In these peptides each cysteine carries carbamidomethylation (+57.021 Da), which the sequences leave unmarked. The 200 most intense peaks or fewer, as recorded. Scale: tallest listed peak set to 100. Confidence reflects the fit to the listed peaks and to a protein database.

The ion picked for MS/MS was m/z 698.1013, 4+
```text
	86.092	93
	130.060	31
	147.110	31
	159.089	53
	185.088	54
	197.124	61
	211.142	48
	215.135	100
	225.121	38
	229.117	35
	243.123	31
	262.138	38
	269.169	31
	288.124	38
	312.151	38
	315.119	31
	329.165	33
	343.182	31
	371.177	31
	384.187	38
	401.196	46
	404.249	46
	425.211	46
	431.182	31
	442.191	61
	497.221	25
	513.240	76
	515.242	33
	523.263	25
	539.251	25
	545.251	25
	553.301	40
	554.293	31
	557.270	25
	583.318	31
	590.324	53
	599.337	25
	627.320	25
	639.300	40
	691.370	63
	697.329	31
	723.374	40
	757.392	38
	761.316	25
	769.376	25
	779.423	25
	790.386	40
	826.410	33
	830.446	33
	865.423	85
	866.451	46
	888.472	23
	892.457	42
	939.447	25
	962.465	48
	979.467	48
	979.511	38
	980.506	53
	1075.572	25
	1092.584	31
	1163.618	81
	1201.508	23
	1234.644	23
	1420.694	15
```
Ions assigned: y1+ (147.11) | Imm-W (159.09) | a2+ (215.14) | b2-H2O+ (225.12) | b3-H2O+ (312.15) | b4+ (401.20) | y4+ (404.25) | internal PSWAA (513.24) | b6-H2O+ (553.30) | y5+ (590.32) | y6+ (691.37) | y8+ (865.42) | y9-NH3+ (962.47) | y9+ (979.47) | y10+ (1092.58) | y11+ (1163.62) | y12+ (1234.64) | y13+ (1420.69)
Match: ELSAIGSDTTPLPSWAALNSSTWGSLK
Confidence: 90%
PTMs: none
Chemical formula: C124H193N31O42
Calculated mass: 2788.3919 Da
Explained intensity: 36%
Bonds covered: 11 of 26
Species: Homo sapiens
Observed mass: 2788.376 Da
Stretches of unproven order: E1-A4, I5-S14, G24-L26

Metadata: The sample originates from Homo sapiens. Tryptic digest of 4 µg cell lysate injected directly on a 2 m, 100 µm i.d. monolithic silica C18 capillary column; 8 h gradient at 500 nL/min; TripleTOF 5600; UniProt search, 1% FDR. Cleaved with trypsin. The mass spectrometer was TripleTOF 5600.